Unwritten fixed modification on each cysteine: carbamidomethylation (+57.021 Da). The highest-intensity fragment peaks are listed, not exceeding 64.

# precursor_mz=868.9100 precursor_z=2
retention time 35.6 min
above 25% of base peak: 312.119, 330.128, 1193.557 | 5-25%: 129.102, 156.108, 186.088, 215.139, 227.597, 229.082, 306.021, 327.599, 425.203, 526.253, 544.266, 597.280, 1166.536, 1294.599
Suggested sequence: (+42.01)-ADTLTPEECQQFKK
Assignment confidence: 40%
Precursor neutral mass: 1735.805 Da
Peak labels: 1193.56 y9, 330.13 b3, 312.12 b3-H2O, 597.28 y9++, 1294.60 y10, 129.10 y1-H2O, 544.27 b5, 215.14 internal TL, 425.20 b4-H2O, 229.08 b2, 526.25 b5-H2O

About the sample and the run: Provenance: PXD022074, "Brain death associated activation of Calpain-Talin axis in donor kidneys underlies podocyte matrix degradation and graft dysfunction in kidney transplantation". The material is from Homo sapiens. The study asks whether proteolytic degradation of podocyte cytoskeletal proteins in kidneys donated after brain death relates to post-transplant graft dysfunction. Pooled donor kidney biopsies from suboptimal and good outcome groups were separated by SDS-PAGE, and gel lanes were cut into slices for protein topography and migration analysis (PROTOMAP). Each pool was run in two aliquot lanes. Conditions of this sample: run type: fraction series; material: kidney cortex biopsy, pooled; fraction: gel slice 14. Proteins were cut into peptides with trypsin. Instrument for these spectra: Q Exactive HF.